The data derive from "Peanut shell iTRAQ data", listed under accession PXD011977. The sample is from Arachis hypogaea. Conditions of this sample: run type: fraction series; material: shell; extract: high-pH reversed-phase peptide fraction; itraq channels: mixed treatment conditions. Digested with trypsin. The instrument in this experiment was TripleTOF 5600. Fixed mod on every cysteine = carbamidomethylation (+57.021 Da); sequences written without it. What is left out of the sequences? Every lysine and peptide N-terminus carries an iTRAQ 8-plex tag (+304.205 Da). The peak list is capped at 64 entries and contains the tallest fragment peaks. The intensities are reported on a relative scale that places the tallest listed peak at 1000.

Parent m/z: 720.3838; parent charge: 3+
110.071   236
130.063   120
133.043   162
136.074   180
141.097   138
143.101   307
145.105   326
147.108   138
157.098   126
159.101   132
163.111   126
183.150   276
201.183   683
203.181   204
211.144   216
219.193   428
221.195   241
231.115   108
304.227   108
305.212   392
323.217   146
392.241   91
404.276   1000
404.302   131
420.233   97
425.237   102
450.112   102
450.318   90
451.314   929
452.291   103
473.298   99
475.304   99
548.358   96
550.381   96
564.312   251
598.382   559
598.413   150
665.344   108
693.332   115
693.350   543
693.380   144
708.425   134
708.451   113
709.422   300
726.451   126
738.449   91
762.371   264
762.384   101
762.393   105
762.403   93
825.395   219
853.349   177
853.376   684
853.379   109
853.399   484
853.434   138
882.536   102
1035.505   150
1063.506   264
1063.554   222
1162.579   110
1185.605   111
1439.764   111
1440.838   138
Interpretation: VCECPLVDGVQFK
How sure: 99%
Modifications: only the fixed ones; Calculated mass: 2158.1376 Da; Precursor error: -3.7 ppm; Intensity explained: 37%; Cleavages seen: 10 of 12; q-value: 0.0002; Stretches of unproven order: P5-L6, G9-V10
Annotated peaks: imm C(cam) 133.043, whole tag 305.212, b1 404.276, int PLVD 425.237, y1 451.314, b2 564.312, y2 598.382, a3 665.344, b3 693.350, y3-H2O 708.425, y3-NH3 709.422, y3 726.451, b4 853.379, y5 882.536, b6 1063.506, b7 1162.579